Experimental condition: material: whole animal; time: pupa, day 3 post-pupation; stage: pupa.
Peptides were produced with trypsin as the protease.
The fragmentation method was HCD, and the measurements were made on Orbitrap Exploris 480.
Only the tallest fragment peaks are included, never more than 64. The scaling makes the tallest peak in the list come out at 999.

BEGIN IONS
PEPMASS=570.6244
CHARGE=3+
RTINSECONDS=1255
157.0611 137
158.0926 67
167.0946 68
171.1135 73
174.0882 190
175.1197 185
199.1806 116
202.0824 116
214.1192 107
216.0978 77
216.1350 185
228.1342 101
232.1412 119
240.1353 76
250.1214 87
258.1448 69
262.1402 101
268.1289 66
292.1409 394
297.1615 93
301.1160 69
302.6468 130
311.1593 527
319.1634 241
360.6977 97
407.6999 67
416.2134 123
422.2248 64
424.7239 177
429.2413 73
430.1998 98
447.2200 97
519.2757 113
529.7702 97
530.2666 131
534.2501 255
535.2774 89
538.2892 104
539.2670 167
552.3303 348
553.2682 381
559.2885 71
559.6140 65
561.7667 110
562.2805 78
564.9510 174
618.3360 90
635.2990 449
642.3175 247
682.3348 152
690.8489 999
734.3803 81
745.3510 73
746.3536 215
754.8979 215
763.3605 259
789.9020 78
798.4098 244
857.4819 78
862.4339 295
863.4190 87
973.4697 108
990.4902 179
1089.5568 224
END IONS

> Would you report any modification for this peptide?
Modified: yes (carbamidomethylation on H5).

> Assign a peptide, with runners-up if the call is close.
NSKPH(+57.02)VQVQTSQGDK
Assignment confidence: 90%

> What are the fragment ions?
174.0882 [a2]; 202.0824 [b2]; 214.1192 [b4²⁺]; 216.0978 [SQ internal]; 216.1350 [SK internal]; 228.1342 [VQ internal]; 262.1402 [y2]; 292.1409 [PH(+57.02) internal]; 301.1160 [QGD internal]; 302.6468 [b5-NH3²⁺]; 311.1593 [b5²⁺]; 319.1634 [y3]; 360.6977 [b6²⁺]; 416.2134 [b7-NH3²⁺]; 424.7239 [b7²⁺]; 430.1998 [y4-NH3]; 447.2200 [y4]; 529.7702 [b9-NH3²⁺]; 534.2501 [y5]; 538.2892 [b9²⁺]; 564.9510 [precursor-NH3³⁺]; 618.3360 [PH(+57.02)VQV internal]; 635.2990 [y6]; 642.3175 [y11²⁺]; 682.3348 [y12-NH3²⁺]; 690.8489 [y12²⁺]; 745.3510 [y7-H2O]; 754.8979 [y13²⁺]; 763.3605 [y7]; 789.9020 [y14-NH3²⁺]; 798.4098 [y14²⁺]; 862.4339 [y8]; 973.4697 [y9-NH3]; 990.4902 [y9]; 1089.5568 [y10]

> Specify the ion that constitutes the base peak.
That's y12²⁺ at m/z 690.8489, in other words the last 12 residues (PHVQVQTSQGDK), charge 2+.

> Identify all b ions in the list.
b2, b4, b5, b6, b7 and b9.

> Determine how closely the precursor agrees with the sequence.
We calculate m/z 570.6237, so the error is +1.2 ppm.

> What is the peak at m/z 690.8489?
The peak at m/z 690.8489 is the ion y12²⁺, which here means the last 12 residues (PHVQVQTSQGDK), charge 2+.